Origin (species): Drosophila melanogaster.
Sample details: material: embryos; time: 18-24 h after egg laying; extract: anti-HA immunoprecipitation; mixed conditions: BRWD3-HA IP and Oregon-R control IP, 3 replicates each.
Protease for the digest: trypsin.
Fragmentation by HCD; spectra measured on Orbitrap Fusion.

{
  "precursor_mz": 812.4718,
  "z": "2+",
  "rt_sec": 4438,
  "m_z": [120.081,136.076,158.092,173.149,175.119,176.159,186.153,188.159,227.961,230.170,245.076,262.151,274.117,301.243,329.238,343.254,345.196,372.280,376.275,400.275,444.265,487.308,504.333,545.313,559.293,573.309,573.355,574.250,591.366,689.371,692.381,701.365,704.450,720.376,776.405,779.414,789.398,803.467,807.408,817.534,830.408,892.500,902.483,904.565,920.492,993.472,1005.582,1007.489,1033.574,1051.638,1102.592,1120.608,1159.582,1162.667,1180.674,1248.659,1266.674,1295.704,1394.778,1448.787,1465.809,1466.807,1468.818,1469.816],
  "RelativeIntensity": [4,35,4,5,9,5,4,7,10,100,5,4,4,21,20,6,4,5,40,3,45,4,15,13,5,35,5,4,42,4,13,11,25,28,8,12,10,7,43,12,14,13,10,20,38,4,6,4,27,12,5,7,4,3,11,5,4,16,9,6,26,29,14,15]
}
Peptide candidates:
1. [+229.1629]-VDEFSLLSQK[+229.1629] (very high, 99%)
PTMs: a TMT 6/10/11-plex tag on the N-terminus and a TMT 6/10/11-plex tag on K10
Chemical formula: C68[13C]8H124N14[15N]2O22
Error: +0.3 ppm
Share of listed intensity explained: 72%
Protein match: HL08109p (Acaa, Q9VL70)
Organism: Drosophila melanogaster
Measured neutral mass: 1622.929 Da
Order taken from the database: none
Assignments: 120.081 [immonium F] | 230.170 [whole tag] | 245.076 [int DE] | 301.243 [a1] | 329.238 [b1] | 376.275 [y1] | 444.265 [b2] | 487.308 [y2-NH3] | 504.333 [y2] | 545.313 [a3] | 573.309 [b3] | 573.355 [y3-H2O] | 591.366 [y3] | 692.381 [a4] | 704.450 [y4] | 720.376 [b4] | 779.414 [a5] | 789.398 [b5-H2O] | 803.467 [prec-H2O++] | 807.408 [b5] | 817.534 [y5] | 892.500 [a6] | 902.483 [b6-H2O] | 904.565 [y6] | 920.492 [b6] | 1005.582 [a7] | 1033.574 [b7] | 1051.638 [y7] | 1102.592 [b8-H2O] | 1120.608 [b8] | 1162.667 [y8-H2O] | 1180.674 [y8] | 1248.659 [b9] | 1295.704 [y9]